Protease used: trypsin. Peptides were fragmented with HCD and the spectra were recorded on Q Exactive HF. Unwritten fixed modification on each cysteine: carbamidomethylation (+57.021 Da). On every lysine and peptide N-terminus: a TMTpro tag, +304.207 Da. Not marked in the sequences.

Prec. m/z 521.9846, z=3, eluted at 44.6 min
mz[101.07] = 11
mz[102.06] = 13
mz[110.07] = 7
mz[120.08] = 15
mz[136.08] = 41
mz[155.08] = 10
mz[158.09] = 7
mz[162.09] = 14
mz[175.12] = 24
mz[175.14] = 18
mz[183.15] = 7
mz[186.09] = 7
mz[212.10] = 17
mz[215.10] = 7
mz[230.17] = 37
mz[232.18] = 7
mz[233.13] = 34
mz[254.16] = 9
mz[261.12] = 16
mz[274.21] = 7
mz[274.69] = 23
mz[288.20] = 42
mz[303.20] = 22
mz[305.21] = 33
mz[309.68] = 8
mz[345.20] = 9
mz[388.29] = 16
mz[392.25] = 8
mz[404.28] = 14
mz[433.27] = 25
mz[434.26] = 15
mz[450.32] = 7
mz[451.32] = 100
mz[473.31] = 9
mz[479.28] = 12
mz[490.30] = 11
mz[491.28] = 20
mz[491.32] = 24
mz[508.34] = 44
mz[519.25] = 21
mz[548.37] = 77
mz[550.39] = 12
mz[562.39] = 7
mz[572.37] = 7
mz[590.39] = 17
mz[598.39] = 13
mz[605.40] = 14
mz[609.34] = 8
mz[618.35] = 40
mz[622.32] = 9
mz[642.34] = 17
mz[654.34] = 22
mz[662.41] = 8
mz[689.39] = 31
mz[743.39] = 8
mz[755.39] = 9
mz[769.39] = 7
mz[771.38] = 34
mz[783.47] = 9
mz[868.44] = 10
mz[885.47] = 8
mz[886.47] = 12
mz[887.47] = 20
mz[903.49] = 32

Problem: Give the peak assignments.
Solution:
451.32	y1 +K
548.37	y2 +P
274.69	y2^2
433.27	b1 +Q
490.30	b2 +G
618.35	b3 +Q
689.39	b4 +A
903.49	b6 +VD
885.47	b6-H2O
101.07	imm Q
305.21	whole tag

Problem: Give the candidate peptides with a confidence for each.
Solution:
- QGQAVDIPK | near certain

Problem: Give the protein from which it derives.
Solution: Uridine kinase-like protein 4 (UKL4, O65583), residues 123 to 131.

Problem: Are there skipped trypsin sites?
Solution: None present.

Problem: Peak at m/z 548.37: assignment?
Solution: m/z 548.37, ion y2, the last 2 residues (PK), charge 1+.

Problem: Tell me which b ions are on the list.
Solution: b1, b2, b3, b4 and b6.